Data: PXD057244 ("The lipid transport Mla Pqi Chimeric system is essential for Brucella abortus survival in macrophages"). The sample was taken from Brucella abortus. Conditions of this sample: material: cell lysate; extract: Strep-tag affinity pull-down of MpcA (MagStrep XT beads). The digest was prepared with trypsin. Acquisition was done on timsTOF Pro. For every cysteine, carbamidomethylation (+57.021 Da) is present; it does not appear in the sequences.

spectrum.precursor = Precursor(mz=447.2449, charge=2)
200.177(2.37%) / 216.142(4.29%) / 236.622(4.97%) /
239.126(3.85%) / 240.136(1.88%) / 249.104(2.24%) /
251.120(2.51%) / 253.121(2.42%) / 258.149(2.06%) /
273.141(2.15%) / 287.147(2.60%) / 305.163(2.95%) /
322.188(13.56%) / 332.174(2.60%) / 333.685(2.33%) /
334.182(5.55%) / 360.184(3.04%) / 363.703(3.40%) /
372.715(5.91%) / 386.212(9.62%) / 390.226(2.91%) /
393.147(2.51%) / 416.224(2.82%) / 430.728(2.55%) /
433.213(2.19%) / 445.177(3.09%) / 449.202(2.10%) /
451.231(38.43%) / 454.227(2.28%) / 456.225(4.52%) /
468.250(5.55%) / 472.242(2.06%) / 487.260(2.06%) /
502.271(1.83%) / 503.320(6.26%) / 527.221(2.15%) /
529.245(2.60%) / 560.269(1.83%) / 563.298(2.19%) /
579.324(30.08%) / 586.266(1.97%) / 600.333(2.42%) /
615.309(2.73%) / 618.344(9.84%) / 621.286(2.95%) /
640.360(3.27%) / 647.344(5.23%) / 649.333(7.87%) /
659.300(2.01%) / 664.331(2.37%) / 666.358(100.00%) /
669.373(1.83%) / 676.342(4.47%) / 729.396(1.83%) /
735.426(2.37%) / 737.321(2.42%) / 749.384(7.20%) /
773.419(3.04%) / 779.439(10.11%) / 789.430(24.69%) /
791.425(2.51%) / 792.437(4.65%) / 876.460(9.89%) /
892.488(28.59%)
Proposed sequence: NLSKEFR
Chance of being right: 0.99
Close rivals: nothing close
PTMs: none
Precursor mass error: -1.6 ppm
Share of listed intensity explained: 48%
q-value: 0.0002
Order taken from the database: none
Peak assignments: 666.358 y5+, 451.231 y3+, 579.324 y4+, 322.188 y2+, 779.439 y6+, 649.333 y5-NH3+, 360.184 b6++, 305.163 y2-NH3+, 390.226 y6++, 333.685 y5++, 433.213 y3-H2O+